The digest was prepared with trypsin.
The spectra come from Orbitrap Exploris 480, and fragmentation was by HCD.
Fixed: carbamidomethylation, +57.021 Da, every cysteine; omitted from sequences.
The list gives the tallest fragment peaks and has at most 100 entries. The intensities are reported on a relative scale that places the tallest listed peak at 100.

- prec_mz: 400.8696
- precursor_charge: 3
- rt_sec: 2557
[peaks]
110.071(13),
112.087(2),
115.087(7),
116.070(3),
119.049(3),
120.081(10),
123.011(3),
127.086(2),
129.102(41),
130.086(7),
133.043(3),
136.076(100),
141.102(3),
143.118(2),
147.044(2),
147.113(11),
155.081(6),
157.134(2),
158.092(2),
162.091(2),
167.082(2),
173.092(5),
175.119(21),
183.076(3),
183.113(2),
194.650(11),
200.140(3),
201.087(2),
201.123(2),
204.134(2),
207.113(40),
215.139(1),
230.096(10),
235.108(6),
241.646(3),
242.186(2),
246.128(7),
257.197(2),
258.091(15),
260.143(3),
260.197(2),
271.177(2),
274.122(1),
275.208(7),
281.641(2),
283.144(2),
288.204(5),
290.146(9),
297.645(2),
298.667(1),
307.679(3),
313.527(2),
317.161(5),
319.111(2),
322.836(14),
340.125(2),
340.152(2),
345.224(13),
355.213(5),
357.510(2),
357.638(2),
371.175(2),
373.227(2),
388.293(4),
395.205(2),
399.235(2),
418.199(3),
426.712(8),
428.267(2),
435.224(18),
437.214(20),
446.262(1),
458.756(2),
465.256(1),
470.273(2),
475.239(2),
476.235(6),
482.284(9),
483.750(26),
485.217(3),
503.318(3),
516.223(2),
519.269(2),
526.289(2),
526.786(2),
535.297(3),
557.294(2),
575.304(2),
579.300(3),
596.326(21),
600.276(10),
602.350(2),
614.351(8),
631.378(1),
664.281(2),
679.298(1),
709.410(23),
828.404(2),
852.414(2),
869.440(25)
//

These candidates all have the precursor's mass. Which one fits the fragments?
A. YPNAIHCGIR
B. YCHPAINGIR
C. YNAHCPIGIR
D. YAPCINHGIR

D. The number of matched b and y ions is 4 for A, 4 for B, 4 for C and 14 for D.

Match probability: 99%
Marked peaks: 175.12: y1+ +R, 288.20: y2+ +I, 345.22: y3+ +G, 482.28: y4+ +H, 241.65: y4++, 596.33: y5+ +N, 298.67: y5++, 709.41: y6+ +I, 355.21: y6++, 869.44: y7+ +C, 435.22: y7++, 483.75: y8++ +P, 322.84: y8+++, 519.27: y9++ +A, 235.11: b2+ +YA, 158.09: y1-NH3+, 271.18: y2-NH3+, 465.26: y4-NH3+, 579.30: y5-NH3+, 852.41: y7-NH3+, 426.71: y7-NH3++, 475.24: y8-NH3++, 207.11: a2+, 230.10: int(PC-CO), 246.13: int(CI-CO), 258.09: int(PC), 274.12: int(CI), 371.18: int(PCI), 485.22: int(PCIN), 679.30: int(PCINHG), 110.07: H immonium, 112.09: R-NH3 immonium, 133.04: C(cam) immonium, 136.08: Y immonium